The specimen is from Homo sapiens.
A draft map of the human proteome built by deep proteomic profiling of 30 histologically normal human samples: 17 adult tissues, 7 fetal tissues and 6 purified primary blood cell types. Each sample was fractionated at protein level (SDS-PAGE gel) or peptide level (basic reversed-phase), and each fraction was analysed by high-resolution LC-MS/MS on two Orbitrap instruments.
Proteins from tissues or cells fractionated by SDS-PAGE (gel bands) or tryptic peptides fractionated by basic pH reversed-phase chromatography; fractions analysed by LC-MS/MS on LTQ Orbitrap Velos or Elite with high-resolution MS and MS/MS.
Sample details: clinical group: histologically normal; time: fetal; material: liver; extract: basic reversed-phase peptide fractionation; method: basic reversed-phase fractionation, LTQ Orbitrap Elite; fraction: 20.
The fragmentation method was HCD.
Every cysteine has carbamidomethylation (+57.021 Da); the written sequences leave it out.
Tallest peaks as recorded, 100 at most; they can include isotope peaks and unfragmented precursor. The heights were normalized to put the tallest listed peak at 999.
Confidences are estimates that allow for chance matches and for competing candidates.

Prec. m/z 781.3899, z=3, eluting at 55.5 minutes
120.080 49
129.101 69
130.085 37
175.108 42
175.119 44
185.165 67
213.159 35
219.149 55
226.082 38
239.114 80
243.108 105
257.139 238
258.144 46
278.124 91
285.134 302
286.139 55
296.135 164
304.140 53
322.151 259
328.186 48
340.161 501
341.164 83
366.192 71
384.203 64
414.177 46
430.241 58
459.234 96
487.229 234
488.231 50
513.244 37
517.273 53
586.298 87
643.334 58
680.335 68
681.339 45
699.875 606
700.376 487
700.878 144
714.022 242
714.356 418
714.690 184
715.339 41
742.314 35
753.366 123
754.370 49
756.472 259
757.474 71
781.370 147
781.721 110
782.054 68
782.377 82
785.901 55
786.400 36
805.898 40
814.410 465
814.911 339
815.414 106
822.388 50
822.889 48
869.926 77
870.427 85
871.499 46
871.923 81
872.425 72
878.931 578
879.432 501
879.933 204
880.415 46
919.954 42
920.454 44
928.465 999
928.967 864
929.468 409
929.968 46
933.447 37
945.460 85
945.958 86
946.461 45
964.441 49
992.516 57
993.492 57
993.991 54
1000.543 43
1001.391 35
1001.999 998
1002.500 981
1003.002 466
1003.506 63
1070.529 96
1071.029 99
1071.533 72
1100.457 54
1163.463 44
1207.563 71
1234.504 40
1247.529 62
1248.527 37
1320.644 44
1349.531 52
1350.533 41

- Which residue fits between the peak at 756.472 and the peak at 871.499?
  It works out to 115.027, which fits aspartate (D) (residue mass 115.027).

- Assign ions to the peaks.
  - y6, 756.472
- y7, 871.499
- y8, 1000.543
- y12^2, 699.875
- y14^2, 785.901
- y15^2, 814.410
- y16^2, 878.931
- y17^2, 928.465
- y18^2, 1001.999
- y19^2, 1070.529
- y19^3, 714.022
- b3, 340.161
- b4, 487.229
- b5, 586.298
- b6, 715.339
- y15-NH3^2, 805.898
- y16-H2O^2, 869.926
- y17-NH3^2, 919.954
- y18-NH3^2, 993.492
- b3-H2O, 322.151
- a2, 175.108
- a4, 459.234
- int. TH, 239.114
- int. AGN, 243.108
- int. HF-CO, 257.139
- int. HF, 285.134
- int. VEG, 286.139
- int. HFV, 384.203
- int. HFVE, 513.244
- imm(F), 120.080
- int. HF-CO isotope, 258.144
- b3 isotope, 341.164
- b4 isotope, 488.231
- y12^2 isotope, 700.376
- y12^2 2nd isotope, 700.878
- y19^3 isotope, 714.356
- y19^3 2nd isotope, 714.690
- y6 isotope, 757.474
- y14^2 isotope, 786.400
- y15^2 isotope, 814.911
- y15^2 2nd isotope, 815.414
- y16-H2O^2 isotope, 870.427
- y16^2 isotope, 879.432
- y16^2 2nd isotope, 879.933
- y17-NH3^2 isotope, 920.454
- y17^2 isotope, 928.967
- y17^2 2nd isotope, 929.468
- y17^2 3rd isotope, 929.968
- y18-NH3^2 isotope, 993.991
- y18^2 isotope, 1002.500
- y18^2 2nd isotope, 1003.002
- y18^2 3rd isotope, 1003.506
- y19^2 isotope, 1071.029
- y19^2 2nd isotope, 1071.533

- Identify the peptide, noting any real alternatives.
  1. TTHFVEGGDAGNREDQINRLI (high)